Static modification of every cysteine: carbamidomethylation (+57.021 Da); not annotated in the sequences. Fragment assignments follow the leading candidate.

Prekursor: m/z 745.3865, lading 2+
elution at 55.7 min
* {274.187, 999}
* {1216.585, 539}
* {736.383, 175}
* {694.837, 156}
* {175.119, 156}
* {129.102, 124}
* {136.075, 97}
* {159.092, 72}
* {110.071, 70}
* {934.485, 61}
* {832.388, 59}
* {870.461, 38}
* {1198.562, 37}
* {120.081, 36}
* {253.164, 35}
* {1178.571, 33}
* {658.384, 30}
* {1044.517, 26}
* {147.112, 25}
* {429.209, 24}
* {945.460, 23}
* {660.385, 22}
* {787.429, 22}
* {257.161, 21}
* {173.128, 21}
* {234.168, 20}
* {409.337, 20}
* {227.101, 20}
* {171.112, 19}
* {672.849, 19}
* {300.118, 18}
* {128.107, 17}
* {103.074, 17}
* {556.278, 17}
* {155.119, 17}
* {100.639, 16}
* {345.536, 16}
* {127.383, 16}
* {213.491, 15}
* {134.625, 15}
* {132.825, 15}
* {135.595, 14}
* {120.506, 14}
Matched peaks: 175.119 = y(1) | 274.187 = y(2) | 658.384 = y(6) | 787.429 = y(7) | 934.485 = y(8) | 1178.571 = y(10) | 556.278 = b(4) | 832.388 = b(6) | 945.460 = b(7) | 1044.517 = b(8) | 1216.585 = b(10) | 257.161 = y(2)-NH3 | 429.209 = y(4)-NH3 | 1198.562 = b(10)-H2O | 128.107 = a(1) | 736.383 = precursor-H2O²⁺ | 120.081 = imm F
Likeliest peptide: [Acetyl]-LRDEFEIVGDVR
Probability correct: 0.75
Observed mass: 1488.758 Da

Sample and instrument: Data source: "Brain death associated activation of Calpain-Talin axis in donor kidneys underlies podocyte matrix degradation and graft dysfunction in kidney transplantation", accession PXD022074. The sample is from Homo sapiens. Recorded for this sample: run type: fraction series; material: kidney cortex biopsy, pooled; fraction: gel slice 13. Protease for the digest: trypsin. Analysis was carried out on Q Exactive HF.